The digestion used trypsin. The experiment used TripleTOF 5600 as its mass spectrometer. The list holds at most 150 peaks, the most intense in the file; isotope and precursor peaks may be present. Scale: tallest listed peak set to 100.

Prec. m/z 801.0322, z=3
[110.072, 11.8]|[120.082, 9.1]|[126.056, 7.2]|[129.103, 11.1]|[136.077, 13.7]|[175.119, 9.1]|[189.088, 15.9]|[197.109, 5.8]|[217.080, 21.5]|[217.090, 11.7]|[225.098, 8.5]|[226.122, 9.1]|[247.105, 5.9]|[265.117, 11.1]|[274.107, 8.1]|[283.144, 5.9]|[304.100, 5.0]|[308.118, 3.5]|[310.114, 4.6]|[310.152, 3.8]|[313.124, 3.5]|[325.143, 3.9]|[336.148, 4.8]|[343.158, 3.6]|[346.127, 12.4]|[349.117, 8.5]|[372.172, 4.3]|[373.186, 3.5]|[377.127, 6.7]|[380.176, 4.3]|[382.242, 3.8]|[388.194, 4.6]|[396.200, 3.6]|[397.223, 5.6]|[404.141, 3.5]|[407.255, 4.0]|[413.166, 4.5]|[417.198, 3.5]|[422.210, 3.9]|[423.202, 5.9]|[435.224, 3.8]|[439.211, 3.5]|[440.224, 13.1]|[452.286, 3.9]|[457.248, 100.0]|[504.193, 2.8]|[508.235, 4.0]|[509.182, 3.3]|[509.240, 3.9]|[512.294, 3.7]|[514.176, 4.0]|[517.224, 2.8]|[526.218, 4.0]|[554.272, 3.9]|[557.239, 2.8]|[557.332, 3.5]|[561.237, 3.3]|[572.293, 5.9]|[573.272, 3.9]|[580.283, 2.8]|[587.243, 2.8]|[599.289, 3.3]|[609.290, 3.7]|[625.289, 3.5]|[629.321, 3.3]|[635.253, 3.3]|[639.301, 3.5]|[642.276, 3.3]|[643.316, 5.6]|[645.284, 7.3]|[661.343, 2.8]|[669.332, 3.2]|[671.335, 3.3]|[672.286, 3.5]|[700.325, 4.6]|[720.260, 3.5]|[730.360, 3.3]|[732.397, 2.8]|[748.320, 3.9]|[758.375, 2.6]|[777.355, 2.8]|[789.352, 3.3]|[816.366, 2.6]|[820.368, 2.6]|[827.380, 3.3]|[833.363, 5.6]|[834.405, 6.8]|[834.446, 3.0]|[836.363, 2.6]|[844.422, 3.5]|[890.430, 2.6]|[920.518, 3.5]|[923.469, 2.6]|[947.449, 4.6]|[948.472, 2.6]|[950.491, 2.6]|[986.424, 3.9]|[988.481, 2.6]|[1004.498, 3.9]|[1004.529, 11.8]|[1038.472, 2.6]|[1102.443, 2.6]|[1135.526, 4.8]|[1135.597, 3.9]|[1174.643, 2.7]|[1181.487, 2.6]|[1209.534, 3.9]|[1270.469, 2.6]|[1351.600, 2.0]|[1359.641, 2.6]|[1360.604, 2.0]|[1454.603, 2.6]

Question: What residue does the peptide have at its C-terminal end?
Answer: Arginine, R.

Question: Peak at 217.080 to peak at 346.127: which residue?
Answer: The match is glutamate (E): gap 129.047, residue mass 129.043.

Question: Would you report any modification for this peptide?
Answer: Yes. To report: carbamidomethylation on C7.

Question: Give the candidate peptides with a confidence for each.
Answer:
1) SEEYLLC(cam)FSHMGLYVDPQGR (confidence 0.99)

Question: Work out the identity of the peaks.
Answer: 175.119 y1, 457.248 y4, 671.335 y6, 834.405 y7, 1004.529 y9, 1359.641 y12, 890.430 y15 2+, 217.080 b2, 346.127 b3, 509.182 b4, 1454.603 b12, 440.224 y4-NH3, 554.272 y5-H2O, 189.088 a2, 439.211 int. HMGL, 110.072 imm. H, 120.082 imm. F, 136.077 imm. Y